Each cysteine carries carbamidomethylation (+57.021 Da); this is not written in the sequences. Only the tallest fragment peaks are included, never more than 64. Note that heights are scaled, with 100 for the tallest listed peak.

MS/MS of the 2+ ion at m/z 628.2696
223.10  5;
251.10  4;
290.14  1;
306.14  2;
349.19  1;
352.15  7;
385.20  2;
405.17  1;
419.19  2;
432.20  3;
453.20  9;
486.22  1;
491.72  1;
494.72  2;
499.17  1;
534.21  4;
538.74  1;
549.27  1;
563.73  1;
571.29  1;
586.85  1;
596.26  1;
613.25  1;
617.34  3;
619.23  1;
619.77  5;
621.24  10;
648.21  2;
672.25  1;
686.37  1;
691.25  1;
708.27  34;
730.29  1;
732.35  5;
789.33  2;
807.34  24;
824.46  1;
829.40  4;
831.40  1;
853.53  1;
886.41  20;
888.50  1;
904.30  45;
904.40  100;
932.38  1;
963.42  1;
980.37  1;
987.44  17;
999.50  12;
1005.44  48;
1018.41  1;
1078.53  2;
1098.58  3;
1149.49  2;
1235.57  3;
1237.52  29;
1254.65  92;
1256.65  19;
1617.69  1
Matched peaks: 290.14 -> y2, 419.19 -> y3, 534.21 -> y4, 621.24 -> y5, 708.27 -> y6, 807.34 -> y7, 904.40 -> y8, 1005.44 -> y9, 251.10 -> b2, 352.15 -> b3, 691.25 -> y6-NH3, 789.33 -> y7-H2O, 987.44 -> y9-H2O, 619.77 -> parent-NH3++, 385.20 -> internal-TPVS, 486.22 -> internal-PVSSD
Suggested sequence: SYTPVSSDEDR (prob. 99%)
Modifications: none | Molecular formula: C51H78N14O23 | Theoretical neutral mass: 1254.5364 Da | Precursor error: -9.4 ppm | Intensity explained: 48% | Backbone bonds with an ion: 8 of 10 | Measured neutral mass: 1254.525 Da

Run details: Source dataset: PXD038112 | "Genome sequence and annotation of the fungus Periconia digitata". organism=Periconia digitata. Sample details: strain: Y3 (CNCM I-4278); material: mycelium. Proteins were subjected to digestion with trypsin. Instrument used: timsTOF Pro.